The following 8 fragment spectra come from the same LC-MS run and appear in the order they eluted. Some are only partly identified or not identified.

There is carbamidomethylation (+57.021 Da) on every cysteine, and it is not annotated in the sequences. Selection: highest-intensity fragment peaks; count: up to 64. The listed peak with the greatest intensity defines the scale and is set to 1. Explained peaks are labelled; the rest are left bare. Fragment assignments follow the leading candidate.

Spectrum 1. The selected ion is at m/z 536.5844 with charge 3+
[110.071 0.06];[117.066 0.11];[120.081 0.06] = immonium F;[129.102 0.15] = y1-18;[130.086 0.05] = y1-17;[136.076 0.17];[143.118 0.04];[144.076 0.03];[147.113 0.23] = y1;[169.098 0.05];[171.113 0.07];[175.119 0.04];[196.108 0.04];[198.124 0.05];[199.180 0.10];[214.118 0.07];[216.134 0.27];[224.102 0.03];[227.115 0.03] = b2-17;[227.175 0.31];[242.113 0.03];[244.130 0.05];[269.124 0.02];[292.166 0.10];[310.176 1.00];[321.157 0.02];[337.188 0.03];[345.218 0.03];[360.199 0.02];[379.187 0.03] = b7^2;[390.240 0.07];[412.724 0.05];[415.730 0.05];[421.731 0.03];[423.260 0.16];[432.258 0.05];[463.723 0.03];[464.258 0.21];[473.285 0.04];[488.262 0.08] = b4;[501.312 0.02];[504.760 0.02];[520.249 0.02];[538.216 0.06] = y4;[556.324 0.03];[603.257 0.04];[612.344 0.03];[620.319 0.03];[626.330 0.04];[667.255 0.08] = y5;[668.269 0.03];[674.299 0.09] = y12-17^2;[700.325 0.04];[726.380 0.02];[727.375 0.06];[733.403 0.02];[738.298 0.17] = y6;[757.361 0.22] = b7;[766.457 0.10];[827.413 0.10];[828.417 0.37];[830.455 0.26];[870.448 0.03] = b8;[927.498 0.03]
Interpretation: SRPFPDGLAEDM[+15.9949]EK
Confidence: highly likely, 90%
Bonds covered: 6 of 13 | Stretches of unproven order: S1-F4, P5-G7, D11-E13

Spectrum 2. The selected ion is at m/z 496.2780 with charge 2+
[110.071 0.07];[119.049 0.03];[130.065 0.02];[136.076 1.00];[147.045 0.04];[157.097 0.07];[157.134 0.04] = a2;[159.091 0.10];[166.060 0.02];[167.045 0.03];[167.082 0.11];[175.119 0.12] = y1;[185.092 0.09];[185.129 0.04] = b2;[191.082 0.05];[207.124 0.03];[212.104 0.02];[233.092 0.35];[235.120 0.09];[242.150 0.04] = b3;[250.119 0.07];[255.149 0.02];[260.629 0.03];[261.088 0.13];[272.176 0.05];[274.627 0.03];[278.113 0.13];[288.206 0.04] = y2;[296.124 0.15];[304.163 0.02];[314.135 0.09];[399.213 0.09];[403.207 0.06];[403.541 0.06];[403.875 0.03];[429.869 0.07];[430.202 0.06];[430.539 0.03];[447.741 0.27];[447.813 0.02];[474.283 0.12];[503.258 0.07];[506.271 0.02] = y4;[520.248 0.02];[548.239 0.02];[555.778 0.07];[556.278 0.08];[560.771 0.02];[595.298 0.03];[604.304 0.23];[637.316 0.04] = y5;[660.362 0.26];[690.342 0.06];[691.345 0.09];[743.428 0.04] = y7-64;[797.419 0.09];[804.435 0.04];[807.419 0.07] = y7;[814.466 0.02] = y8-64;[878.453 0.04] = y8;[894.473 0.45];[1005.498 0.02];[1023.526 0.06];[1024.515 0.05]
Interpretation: IAGLMAM[+15.9949]IR
Confidence: more likely than not, 80%
Other contenders: IAGLM[+15.9949]AMIR (less likely, 10%)
Probable second peptide in the scan: YNPSEPHWWIR, charge 3, m/z 495.57; its peaks: b2 278.113, y3 474.283, y4 660.362, y5 797.419, y6 894.473

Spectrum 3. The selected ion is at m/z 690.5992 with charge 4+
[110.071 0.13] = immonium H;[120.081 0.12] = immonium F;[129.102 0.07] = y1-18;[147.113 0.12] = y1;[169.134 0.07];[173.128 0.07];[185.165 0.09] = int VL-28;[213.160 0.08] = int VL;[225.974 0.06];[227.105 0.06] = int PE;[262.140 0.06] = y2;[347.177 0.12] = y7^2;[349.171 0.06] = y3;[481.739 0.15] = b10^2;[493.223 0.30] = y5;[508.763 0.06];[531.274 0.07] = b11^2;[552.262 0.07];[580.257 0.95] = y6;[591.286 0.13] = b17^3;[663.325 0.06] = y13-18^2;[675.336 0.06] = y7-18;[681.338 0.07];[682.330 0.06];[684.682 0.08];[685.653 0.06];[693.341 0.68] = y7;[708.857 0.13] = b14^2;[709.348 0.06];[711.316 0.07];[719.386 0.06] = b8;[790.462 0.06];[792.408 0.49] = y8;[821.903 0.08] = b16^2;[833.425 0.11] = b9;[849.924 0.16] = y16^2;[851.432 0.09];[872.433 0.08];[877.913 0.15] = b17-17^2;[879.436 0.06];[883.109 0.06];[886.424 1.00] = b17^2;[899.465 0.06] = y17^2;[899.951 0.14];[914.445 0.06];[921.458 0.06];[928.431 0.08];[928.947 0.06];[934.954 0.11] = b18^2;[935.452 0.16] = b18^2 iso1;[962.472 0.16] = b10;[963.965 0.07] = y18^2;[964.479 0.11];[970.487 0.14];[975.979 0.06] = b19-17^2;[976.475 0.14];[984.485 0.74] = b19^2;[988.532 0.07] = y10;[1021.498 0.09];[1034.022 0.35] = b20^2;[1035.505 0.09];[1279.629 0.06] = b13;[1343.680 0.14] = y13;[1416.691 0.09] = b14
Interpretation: LPGHAGSVNEVAFHPEEPVVLSGSSDK
Confidence: almost certain, 99%
Bonds covered: 16 of 26 | Stretches of unproven order: L1-V8, A12-F13, P15-E16, G23-S24

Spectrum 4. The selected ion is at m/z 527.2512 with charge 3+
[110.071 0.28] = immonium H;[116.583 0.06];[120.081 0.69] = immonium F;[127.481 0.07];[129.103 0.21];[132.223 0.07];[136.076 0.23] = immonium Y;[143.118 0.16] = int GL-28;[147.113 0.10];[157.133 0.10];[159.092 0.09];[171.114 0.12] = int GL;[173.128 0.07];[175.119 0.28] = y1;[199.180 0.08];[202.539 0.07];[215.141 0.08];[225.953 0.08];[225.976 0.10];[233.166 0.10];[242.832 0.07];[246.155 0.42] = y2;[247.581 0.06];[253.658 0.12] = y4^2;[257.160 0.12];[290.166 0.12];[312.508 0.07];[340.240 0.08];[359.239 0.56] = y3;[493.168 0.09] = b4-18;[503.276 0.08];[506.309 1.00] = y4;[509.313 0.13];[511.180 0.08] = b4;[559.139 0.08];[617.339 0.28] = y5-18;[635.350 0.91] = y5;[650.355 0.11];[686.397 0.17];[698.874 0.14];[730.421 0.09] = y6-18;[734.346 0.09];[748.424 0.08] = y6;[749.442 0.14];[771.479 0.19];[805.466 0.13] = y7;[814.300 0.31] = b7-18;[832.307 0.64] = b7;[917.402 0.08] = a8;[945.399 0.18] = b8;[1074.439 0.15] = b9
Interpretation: EEHDYTGLEFIAR
Confidence: almost certain, 99%
Bonds covered: 8 of 12 | Stretches of unproven order: E1-D4, Y5-T6

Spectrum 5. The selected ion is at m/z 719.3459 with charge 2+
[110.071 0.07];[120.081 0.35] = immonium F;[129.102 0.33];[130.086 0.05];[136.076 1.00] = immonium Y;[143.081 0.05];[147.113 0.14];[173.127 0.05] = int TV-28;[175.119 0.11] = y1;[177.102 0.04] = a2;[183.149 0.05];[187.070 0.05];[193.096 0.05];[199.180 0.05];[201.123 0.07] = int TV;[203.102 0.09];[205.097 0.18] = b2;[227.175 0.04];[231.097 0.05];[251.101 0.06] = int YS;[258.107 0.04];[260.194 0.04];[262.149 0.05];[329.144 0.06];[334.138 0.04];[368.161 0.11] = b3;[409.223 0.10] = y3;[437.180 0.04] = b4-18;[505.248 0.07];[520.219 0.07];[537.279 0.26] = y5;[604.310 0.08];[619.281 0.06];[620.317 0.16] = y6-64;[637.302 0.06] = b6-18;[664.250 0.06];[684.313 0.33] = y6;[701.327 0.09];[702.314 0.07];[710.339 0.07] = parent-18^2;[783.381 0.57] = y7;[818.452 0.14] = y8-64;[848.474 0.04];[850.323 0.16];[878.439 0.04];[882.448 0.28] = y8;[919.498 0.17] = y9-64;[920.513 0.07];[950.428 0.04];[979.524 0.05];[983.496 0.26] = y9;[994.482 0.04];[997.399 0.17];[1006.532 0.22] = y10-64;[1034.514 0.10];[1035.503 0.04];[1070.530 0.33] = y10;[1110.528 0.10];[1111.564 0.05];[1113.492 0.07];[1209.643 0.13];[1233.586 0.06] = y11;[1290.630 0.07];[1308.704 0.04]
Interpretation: FGYSTVVM[+15.9949]GASFR
Confidence: almost certain, 99%
Bonds covered: 9 of 12 | Stretches of unproven order: F1-G2, G9-A10, S11-F12

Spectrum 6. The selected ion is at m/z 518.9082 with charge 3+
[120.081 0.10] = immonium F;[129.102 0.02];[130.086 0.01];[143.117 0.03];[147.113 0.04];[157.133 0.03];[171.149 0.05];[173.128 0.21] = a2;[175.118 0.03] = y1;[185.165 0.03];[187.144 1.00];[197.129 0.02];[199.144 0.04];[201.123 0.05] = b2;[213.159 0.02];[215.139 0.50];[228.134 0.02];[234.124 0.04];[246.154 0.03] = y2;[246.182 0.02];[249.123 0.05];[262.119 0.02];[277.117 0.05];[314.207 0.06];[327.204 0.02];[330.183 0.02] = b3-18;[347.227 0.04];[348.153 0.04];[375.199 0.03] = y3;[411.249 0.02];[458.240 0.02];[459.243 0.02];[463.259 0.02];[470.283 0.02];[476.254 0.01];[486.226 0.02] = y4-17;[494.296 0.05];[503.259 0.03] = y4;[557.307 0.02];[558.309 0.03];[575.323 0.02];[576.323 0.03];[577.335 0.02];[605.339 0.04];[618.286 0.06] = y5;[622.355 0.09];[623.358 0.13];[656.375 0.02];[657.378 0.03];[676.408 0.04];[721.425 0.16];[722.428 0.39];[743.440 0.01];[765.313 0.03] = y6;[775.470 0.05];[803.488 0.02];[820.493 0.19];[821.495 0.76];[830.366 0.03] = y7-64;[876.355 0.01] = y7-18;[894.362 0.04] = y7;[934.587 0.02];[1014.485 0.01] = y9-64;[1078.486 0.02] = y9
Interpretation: SLFEAIEM[+15.9949]DQEAR
Confidence: highly likely, 90%
Bonds covered: 9 of 12 | Stretches of unproven order: S1-L2, F3-E4, A5-I6
Probable second peptide in the scan: TLVVQFTVK, charge 2, m/z 517.82; its peaks: y1 147.113, b2 215.139, y2 246.182, b3 314.207, y3 347.227, y4 494.296, y5 622.355, y6 721.425, y7 820.493

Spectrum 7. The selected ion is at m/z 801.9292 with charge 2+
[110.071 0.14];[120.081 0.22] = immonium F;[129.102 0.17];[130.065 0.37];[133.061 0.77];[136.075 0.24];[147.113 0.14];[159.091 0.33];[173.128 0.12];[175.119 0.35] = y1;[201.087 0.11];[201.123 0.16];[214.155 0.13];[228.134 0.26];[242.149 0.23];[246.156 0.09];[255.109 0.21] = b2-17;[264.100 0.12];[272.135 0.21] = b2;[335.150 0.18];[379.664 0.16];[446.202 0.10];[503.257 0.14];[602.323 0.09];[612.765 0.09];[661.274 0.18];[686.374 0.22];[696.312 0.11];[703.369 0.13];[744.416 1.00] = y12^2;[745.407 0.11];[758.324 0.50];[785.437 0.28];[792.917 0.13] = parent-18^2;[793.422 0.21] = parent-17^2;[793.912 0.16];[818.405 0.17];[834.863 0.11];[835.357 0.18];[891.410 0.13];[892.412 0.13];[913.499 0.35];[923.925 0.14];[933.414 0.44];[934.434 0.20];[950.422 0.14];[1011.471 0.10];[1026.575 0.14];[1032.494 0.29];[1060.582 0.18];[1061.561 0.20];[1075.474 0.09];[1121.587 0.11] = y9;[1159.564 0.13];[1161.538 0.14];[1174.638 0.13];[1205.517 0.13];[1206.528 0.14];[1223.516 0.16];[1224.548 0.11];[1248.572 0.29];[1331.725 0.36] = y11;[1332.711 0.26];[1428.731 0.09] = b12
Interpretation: DRPIEESLVLFER
Confidence: highly likely, 90%
Bonds covered: 4 of 12 | Stretches of unproven order: P3-I4, E5-E12
Probable second peptide in the scan: KLESDLVQIQSEVDDTVQEAR, charge 3, m/z 801.41; its peaks: y2 246.156, y4 503.257, y5 602.323, b6 686.374, y6 703.369, b7 785.437, y7 818.405, b8 913.499, y9 1032.494, y10 1161.538, y11 1248.572

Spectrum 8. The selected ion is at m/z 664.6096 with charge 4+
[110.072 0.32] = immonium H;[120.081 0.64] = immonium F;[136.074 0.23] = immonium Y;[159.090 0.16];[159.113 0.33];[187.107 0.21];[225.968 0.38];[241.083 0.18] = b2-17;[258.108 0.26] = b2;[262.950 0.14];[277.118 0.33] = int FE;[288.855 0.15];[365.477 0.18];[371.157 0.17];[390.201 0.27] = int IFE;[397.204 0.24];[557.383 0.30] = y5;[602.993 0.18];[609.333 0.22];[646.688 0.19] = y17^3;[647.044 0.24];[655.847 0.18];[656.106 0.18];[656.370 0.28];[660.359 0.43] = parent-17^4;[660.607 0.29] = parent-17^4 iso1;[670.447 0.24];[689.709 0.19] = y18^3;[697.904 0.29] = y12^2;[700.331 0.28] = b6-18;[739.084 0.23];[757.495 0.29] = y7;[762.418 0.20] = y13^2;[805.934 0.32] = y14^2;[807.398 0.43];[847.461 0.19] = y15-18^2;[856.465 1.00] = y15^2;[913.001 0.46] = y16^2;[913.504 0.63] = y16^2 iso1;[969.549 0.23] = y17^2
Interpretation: QEAIFEIITSEHSYLHSLGILVR
Confidence: highly likely, 90%
Bonds covered: 10 of 22 | Stretches of unproven order: Q1-E2, A3-F5, H12-H16, S17-L18, G19-R23

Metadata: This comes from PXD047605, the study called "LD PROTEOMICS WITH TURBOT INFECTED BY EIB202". Sample origin: Scophthalmus maximus. Turbot were injected intraperitoneally with PBS, live Edwardsiella piscicida EIB202, or inactivated EIB202 to test how immune stimulation changes the liver lipid droplet proteome. Liver lipid droplets were isolated 48 hours after injection and analysed by label-free quantitative proteomics. Digestion enzyme: trypsin. Instrument: Q Exactive HF, HCD.